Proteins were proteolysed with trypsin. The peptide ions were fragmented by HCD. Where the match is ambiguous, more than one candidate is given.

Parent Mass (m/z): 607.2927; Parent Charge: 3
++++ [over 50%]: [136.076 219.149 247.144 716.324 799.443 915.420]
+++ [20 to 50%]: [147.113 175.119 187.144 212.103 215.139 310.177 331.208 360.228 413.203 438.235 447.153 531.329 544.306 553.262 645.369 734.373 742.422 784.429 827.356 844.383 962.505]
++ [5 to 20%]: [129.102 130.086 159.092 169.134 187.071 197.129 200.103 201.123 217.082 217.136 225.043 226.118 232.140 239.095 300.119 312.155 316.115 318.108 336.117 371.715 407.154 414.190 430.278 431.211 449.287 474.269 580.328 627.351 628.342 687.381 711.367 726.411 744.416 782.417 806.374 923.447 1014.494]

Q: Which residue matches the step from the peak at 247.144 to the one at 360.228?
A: Taking the difference yields 113.084, in agreement with leucine or isoleucine (L/I), residue mass 113.084.

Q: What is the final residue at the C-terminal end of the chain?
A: Lysine (K)

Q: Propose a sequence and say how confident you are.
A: VFLMGEEVAQYDGAYK
Reliability: 99%

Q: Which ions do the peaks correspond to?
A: {"147.113": "y1", "310.177": "y2", "438.235": "y4", "553.262": "y5", "716.324": "y6", "844.383": "y7", "915.420": "y8", "1014.494": "y9", "247.144": "b2", "360.228": "b3", "806.374": "b7", "129.102": "y1-H2O", "130.086": "y1-NH3", "827.356": "y7-NH3", "219.149": "a2", "316.115": "internal-GEE", "336.117": "internal-YDG", "407.154": "internal-QYD", "447.153": "internal-MGEE", "136.076": "imm(Y)"}
Looks chimeric with: LTDTLVTLYGPNTVVGR, charge 3, m/z 607.01; its peaks: y1 175.119, b2 215.139, y2 232.140, y3 331.208, y4 430.278, b4 431.211, y5 531.329, y6 645.369, y7 742.422, b7 744.416, y8 799.443, y9 962.505